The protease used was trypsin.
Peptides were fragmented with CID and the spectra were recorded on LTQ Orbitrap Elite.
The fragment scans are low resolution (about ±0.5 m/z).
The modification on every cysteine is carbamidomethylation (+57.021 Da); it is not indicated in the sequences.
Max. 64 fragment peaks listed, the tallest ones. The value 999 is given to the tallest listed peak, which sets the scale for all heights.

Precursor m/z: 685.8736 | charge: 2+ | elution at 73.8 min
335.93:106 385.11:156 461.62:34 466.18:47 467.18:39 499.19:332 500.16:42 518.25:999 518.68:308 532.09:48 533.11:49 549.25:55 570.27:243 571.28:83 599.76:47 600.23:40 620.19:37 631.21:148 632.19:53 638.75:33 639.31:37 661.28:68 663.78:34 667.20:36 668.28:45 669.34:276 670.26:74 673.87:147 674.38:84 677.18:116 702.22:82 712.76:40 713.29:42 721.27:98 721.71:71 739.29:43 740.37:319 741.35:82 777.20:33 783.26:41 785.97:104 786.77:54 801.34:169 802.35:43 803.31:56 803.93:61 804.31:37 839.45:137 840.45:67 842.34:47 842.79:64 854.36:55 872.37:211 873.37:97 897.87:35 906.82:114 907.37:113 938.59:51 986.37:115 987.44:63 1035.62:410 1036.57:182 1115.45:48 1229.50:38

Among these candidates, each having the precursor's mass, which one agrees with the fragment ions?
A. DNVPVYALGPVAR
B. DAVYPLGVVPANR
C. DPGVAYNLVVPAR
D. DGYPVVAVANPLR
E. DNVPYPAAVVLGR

Final answer: D, DGYPVVAVANPLR.

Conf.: high
Explained peaks: 335.93 (b3) | 385.11 (y3) | 499.19 (y4) | 500.16 (y4 iso1) | 518.25 (y10++) | 532.09 (b5) | 570.27 (y5) | 571.28 (y5 iso1) | 599.76 (y11++) | 631.21 (b6) | 632.19 (b6 iso1) | 669.34 (y6) | 670.26 (y6 iso1) | 702.22 (b7) | 740.37 (y7) | 741.35 (y7 iso1) | 783.26 (b8-H2O) | 801.34 (b8) | 802.35 (b8 iso1) | 839.45 (y8) | 840.45 (y8 iso1) | 854.36 (b9-H2O) | 872.37 (b9) | 873.37 (b9 iso1) | 938.59 (y9) | 986.37 (b10) | 987.44 (b10 iso1) | 1035.62 (y10) | 1036.57 (y10 iso1)